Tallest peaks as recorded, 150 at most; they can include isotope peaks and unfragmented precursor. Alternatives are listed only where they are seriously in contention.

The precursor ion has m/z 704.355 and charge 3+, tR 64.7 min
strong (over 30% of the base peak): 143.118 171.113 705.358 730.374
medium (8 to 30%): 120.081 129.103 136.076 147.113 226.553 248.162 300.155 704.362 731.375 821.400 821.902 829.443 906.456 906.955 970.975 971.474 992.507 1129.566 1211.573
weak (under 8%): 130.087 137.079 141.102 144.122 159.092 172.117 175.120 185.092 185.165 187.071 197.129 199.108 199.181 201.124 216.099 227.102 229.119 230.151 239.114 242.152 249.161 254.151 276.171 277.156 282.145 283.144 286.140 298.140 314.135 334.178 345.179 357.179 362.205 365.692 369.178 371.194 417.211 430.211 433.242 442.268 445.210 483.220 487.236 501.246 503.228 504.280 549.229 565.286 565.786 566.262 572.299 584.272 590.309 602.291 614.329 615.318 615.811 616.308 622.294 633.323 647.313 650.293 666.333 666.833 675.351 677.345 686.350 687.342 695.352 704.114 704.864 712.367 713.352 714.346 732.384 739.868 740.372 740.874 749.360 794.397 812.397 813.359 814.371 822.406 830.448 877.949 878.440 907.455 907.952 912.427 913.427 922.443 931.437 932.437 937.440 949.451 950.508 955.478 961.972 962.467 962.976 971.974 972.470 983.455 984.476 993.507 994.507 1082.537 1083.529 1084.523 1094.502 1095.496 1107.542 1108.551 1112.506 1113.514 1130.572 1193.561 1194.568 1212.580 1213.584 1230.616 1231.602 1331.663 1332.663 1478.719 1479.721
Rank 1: AVEGLYFTTHYVPEAANTK [0.99]
Modifications: none; Formula: C97H143N23O30; Matched intensity: 68%; Backbone bonds with an ion: 17 of 18; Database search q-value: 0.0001; Source protein: Amino acid/amide ABC transporter substrate-binding protein, HAAT family (Ferpe_1497, H9UDH3); Position in protein: 255-273; Species: Fervidobacterium pennivorans; Order not fixed by the main ion series: A1-V2
Peaks accounted for:
- 143.118: a2
- 730.374: y7
- 171.113: b2
- 136.076: immonium Y
- 129.103: y1-H2O
- 731.375: y7+i
- 992.507: y9
- 829.443: y8
- 971.474: y17²⁺+i
- 970.975: y17²⁺
- 821.400: y14²⁺
- 1129.566: y10
- 906.456: y16²⁺
- 120.081: immonium F
- 300.155: b3
- 147.113: y1
- 906.955: y16²⁺+i
- 248.162: y2
- 821.902: y14²⁺+i
- 504.280: y5
- 739.868: b13²⁺
- 144.122: a2+i
- 993.507: y9+i
- 362.205: y3
- 962.467: y17-NH3²⁺
- 1331.663: y12
- 740.372: b13²⁺+i
- 830.448: y8+i
- 971.974: y17²⁺+2i
- 1230.616: y11
- 565.286: y10²⁺
- 713.352: y7-NH3
- 187.071: internal EG
- 822.406: y14²⁺+2i
- 1130.572: y10+i
- 365.692: y7²⁺
- 130.087: y1-NH3
- 357.179: b4
- 907.455: y16²⁺+2i
- 201.124: internal VE-CO
- 172.117: b2+i
- 433.242: y4
- 666.333: y12²⁺
- 298.140: internal PEA
- 962.976: y17-NH3²⁺+i
- 961.972: y17-H2O²⁺
- 732.384: y7+2i
- 1332.663: y12+i
- 633.323: b6
- 249.161: internal LY-CO
- 229.119: internal VE
- 227.102: internal PE
- 334.178: internal GLY
- 712.367: y7-H2O
- 666.833: y12²⁺+i
- 740.874: b13²⁺+2i
- 216.099: internal NT
- 565.786: y10²⁺+i
- 972.470: y17²⁺+3i
- 501.246: internal THYV
- 616.308: y11²⁺+i
- 345.179: y3-NH3
- 369.178: internal PEAA
- 483.220: internal PEAAN
- 994.507: y9+2i
- 812.397: y14-H2O²⁺
- 199.108: internal PE-CO
- 282.145: b3-H2O
- 230.151: y2-H2O
- 907.952: y16²⁺+3i
- 239.114: internal TH
- 503.228: internal TTHY
- 137.079: immonium Y+i
- 877.949: y15²⁺
- 615.318: b6-H2O
- 197.129: internal VP
- 615.811: y11²⁺
- 286.140: internal VEG
- 277.156: internal LY
- 584.272: internal PEAANT

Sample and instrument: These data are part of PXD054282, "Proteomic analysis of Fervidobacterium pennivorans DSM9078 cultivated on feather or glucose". This sample is of Fervidobacterium pennivorans DSM 9078 origin. Conditions of this sample: strain: DSM 9078; genome: CP003260. The proteins were cleaved with trypsin. Data were collected on Orbitrap Exploris 480.